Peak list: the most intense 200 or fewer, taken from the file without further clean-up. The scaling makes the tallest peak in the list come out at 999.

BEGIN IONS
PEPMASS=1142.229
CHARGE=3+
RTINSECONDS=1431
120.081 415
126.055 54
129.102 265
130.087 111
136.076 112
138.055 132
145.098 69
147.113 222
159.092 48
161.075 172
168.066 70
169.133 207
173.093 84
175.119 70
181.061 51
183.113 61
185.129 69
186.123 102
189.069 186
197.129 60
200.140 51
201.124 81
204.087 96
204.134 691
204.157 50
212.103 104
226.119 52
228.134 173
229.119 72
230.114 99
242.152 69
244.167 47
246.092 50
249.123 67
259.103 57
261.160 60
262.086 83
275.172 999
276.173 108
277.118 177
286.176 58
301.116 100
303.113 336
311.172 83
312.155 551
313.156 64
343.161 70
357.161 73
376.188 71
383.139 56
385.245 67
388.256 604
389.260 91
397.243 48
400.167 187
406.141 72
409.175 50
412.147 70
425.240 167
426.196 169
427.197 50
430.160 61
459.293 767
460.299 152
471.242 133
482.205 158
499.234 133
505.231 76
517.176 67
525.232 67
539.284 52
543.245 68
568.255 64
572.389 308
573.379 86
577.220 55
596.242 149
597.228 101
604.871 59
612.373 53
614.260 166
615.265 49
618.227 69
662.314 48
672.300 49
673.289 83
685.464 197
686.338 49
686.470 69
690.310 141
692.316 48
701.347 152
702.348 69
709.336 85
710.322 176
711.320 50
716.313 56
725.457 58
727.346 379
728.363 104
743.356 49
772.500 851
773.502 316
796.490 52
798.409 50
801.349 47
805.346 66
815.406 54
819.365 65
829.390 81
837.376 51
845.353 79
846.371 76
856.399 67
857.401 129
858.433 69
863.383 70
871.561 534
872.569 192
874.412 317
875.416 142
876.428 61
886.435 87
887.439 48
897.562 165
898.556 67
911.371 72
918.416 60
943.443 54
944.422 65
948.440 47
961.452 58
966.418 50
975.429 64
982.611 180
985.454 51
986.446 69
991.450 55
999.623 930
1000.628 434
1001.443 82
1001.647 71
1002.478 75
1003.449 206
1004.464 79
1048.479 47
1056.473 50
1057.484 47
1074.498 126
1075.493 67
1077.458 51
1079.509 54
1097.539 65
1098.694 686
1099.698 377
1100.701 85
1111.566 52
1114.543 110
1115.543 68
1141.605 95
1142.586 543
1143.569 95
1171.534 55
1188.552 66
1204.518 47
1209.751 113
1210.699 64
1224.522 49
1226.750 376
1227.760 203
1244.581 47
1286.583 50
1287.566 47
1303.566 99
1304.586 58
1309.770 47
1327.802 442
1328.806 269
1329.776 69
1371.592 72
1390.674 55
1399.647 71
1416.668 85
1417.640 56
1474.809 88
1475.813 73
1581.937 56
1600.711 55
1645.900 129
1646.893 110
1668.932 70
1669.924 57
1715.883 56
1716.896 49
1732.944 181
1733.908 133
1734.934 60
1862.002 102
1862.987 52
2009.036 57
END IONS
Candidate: GMNPVDLFEANDLFESGNM(+15.99)TQVQVSLLALAGK [0.99]
PTMs: oxidation on M19 | Theoretical neutral mass: 3423.6690 Da | Explained intensity: 72% | Bond coverage: 27 of 31
Explained peaks: 120.081 = Imm-F | 129.102 = y1-H2O | 130.087 = y1-NH3 | 147.113 = y1 | 161.075 = a2 | 169.133 = int(PV-CO) | 183.113 = int(SL-H2O) | 185.129 = int(LA) | 186.123 = y2-H2O | 189.069 = b2 | 197.129 = int(PV) | 200.140 = int(QV-CO) | 201.124 = int(SL) | 204.134 = y2 | 212.103 = int(NP) | 228.134 = int(QV) | 229.119 = int(DL) | 230.114 = int(TQ) | 242.152 = int(LAG) | 246.092 = int(MN) | 249.123 = int(FE-CO) | 259.103 = int(SGN) | 261.160 = int(LF) | 262.086 = int(NM(+15.99)) | 275.172 = y3 | 276.173 = y3 13C | 277.118 = int(FE) | 301.116 = int(AND) | 303.113 = b3 | 311.172 = int(NPV) | 312.155 = int(PVD) | 313.156 = int(PVD) 13C | 343.161 = int(NDL) | 376.188 = int(DLF) | 383.139 = b4-NH3 | 385.245 = int(SLLA) | 388.256 = y4 | 389.260 = y4 13C | 400.167 = b4 | 406.141 = int(SGNM(+15.99)) | 425.240 = int(PVDL) | 426.196 = int(NPVD) | 427.197 = int(NPVD) 13C | 430.160 = int(EAND) | 459.293 = y5 | 460.299 = y5 13C | 471.242 = a5 | 482.205 = b5-NH3 | 499.234 = b5 | 505.231 = int(DLFE) | 596.242 = b6-H2O | 597.228 = b6-NH3 | 604.871 = y12-H2O++ | 614.260 = b6 | 615.265 = b6 13C | 685.464 = y7 | 686.470 = y7 13C | 701.347 = int(PVDLFE) | 702.348 = int(PVDLFE) 13C | 709.336 = b7-H2O | 710.322 = b7-NH3 | 711.320 = b7-NH3 13C | 727.346 = b7 | 772.500 = y8 | 773.502 = y8 13C | 856.399 = b8-H2O | 857.401 = b8-NH3 | 871.561 = y9 | 872.569 = y9 13C | 874.412 = b8 | 875.416 = b8 13C | 982.611 = y10-NH3 | 985.454 = b9-H2O | 986.446 = b9-NH3 | 999.623 = y10 | 1000.628 = y10 13C | 1003.449 = b9 | 1056.473 = b10-H2O | 1057.484 = b10-H2O 13C | 1074.498 = b10 | 1075.493 = b10 13C | 1098.694 = y11 | 1099.698 = y11 13C | 1100.701 = y11 13C2 | 1188.552 = b11 | 1226.750 = y12 | 1227.760 = y12 13C | 1303.566 = b12 | 1309.770 = y13-H2O | 1327.802 = y13 | 1328.806 = y13 13C | 1416.668 = b13 | 1645.900 = y16 | 1646.893 = y16 13C | 1668.932 = y17-CH4SO | 1669.924 = y17-CH4SO 13C | 1715.883 = y17-NH3 | 1716.896 = y17-NH3 13C | 1732.944 = y17 | 1862.002 = y18 | 2009.036 = y19

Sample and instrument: enzyme=trypsin. For these spectra the fragmentation method was HCD.